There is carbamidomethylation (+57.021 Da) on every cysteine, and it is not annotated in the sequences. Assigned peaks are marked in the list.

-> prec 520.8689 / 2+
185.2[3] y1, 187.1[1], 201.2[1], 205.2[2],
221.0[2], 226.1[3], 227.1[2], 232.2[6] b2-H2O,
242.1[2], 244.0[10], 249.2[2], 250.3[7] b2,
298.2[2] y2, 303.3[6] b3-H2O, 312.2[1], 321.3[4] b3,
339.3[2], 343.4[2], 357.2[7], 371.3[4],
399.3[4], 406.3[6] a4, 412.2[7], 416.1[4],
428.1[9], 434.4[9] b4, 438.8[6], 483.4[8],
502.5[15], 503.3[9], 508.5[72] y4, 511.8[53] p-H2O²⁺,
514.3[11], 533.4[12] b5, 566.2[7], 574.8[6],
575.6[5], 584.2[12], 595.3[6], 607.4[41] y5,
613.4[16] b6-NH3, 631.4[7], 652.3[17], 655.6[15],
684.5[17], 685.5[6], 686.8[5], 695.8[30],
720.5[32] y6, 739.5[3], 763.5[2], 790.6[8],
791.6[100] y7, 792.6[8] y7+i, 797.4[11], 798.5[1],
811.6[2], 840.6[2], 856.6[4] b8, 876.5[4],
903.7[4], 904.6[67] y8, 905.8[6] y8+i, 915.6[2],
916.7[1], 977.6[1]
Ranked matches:
  K[+8.0142]LAIVPILR[+10.0083] (99%)
PTMs: a heavy SILAC label on K1 and a heavy SILAC label on R9
Error: -0.4 ppm
Explained intensity: 61%
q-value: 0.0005
Organism: Staphylococcus aureus
Observed mass: 1039.723 Da
Order not fixed by the main ion series: P6-I7

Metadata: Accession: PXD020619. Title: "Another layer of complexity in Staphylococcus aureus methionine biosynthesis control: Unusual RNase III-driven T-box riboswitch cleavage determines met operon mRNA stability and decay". Origin (species): Staphylococcus aureus subsp. aureus str. Newman. Sample conditions: strain: Newman; material: cells; medium: chemically defined medium without methionine; treatment: methionine addition after methionine deprivation; dose: 10 mM methionine. The digest was prepared with trypsin. MS2 resolution: low (0.5 m/z tolerance).